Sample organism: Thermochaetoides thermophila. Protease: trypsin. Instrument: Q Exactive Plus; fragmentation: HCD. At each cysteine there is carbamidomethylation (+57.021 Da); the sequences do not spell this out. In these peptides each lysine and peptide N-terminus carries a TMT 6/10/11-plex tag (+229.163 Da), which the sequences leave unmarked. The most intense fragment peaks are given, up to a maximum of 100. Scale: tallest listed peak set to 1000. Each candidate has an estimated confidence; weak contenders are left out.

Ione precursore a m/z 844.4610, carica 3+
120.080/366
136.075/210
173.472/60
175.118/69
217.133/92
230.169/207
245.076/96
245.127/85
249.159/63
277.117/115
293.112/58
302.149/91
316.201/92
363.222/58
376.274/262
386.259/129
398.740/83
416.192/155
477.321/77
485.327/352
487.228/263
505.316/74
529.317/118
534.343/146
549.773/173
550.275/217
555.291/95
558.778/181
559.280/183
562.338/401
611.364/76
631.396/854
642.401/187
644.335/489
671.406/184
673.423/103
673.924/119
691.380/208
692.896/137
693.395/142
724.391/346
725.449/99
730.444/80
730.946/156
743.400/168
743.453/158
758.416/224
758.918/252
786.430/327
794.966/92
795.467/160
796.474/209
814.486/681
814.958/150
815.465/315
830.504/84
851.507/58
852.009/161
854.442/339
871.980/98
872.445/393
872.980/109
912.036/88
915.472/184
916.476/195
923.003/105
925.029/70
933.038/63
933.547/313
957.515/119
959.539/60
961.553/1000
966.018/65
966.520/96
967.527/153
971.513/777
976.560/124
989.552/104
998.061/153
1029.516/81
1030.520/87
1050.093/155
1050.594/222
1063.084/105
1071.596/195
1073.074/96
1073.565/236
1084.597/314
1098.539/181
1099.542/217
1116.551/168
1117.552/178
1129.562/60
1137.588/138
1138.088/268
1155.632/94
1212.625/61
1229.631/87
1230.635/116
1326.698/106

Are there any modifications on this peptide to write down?
No reportable modification.

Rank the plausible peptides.
GEILTAFPFGNAIVEVPVSGER
Assignment confidence: almost certain

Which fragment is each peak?
175.118: y1, 644.335: y6, 743.400: y7, 872.445: y8, 971.513: y9, 1084.597: y10, 1155.632: y11, 1326.698: y13, 529.317: b3, 642.401: b4, 743.453: b5, 814.486: b6, 961.553: b7, 854.442: y8-H2O, 796.474: b6-H2O, 302.149: int(PFG), 416.192: int(PFGN), 487.228: int(PFGNA), 120.080: imm(F), 230.169: intact tag

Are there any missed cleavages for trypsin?
None present.

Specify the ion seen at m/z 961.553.
At m/z 961.553 the ion is b7, which denotes the first 7 residues (GEILTAF), charge 1+.

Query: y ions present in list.
y1, y6, y7, y8, y9, y10, y11 and y13.